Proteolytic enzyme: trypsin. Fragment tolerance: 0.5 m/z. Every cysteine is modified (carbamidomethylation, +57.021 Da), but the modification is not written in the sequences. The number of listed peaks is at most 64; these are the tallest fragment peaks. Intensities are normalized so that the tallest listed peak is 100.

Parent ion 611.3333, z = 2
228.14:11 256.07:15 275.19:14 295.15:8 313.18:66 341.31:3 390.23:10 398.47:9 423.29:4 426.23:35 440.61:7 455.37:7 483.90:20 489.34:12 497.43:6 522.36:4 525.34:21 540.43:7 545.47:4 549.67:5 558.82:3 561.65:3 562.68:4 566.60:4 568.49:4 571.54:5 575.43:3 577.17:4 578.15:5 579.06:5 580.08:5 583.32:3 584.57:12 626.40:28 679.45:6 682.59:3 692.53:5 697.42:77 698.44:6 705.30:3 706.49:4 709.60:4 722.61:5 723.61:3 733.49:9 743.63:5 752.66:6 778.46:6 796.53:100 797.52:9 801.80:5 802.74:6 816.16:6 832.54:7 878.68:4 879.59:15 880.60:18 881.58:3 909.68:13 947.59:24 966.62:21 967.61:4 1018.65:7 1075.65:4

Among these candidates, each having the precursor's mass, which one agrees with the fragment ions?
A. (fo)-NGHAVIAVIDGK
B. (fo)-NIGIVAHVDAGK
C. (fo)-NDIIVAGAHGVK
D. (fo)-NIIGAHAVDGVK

B
Matched b and y ions by option: 3 for A, 21 for B, 7 for C and 11 for D.

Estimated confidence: 90%
Marked peaks: 796.53 -> y8, 697.42 -> y7, 313.18 -> b3, 426.23 -> b4, 626.40 -> y6, 947.59 -> b9, 525.34 -> b5, 966.62 -> y10, 483.90 -> y10(2+), 256.07 -> b2, 275.19 -> y3, 909.68 -> y9, 489.34 -> y5, 228.14 -> a2, 390.23 -> y4, 733.49 -> b7, 797.52 -> y8 iso1, 295.15 -> b3-H2O, 1018.65 -> b10, 832.54 -> b8, 455.37 -> y9(2+), 540.43 -> y11(2+), 679.45 -> y7-H2O, 778.46 -> y8-H2O, 698.44 -> y7 iso1, 497.43 -> a5, 967.61 -> y10 iso1, 1075.65 -> b11